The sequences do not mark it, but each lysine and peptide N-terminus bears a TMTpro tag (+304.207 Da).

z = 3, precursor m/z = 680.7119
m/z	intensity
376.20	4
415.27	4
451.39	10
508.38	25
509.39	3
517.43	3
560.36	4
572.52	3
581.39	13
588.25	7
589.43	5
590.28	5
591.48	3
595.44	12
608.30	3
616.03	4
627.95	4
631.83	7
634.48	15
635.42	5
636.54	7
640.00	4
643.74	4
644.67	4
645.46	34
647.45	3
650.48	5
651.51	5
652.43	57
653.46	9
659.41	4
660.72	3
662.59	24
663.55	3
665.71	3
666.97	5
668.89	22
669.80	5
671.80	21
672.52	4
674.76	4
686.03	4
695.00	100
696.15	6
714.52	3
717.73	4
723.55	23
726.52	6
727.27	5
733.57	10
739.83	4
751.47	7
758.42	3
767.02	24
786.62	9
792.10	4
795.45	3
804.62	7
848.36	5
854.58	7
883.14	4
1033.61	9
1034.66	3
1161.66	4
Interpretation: ITDVDGQQQVGSGK
ID confidence: confident
Mods: only the fixed ones | Molecular formula: C74[13C]14H148N20[15N]4O30 | Mass error: -0.3 ppm | Cleavages seen: 8 of 13 | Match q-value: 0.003 | Protein match: Protein still life, isoform SIF type 1 (sif, P91621) | Organism: Drosophila melanogaster | Stretches of unproven order: I1-V4, D5-Q7
Identified fragments: 451.39 is y1, 508.38 is y2, 595.44 is y3, 652.43 is y4, 751.47 is y5, 733.57 is b4, 1033.61 is b7, 517.43 is b7²⁺, 1161.66 is b8, 581.39 is b8²⁺, 645.46 is b9²⁺, 695.00 is b10²⁺, 723.55 is b11²⁺, 767.02 is b12²⁺, 795.45 is b13²⁺, 786.62 is b13-H2O²⁺, 634.48 is b3 or y4-H2O, 509.39 is y2 13C, 653.46 is y4 13C, 1034.66 is b7 13C

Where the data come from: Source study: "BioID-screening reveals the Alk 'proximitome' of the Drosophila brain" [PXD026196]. Origin (species): Drosophila melanogaster. Conditions of this sample: material: larval brain; extract: streptavidin pull-down of biotinylated proteins. Cleavage enzyme: trypsin. How were the spectra acquired? On Orbitrap Fusion Lumos, using CID. Fragment m/z values are accurate only to about 0.5.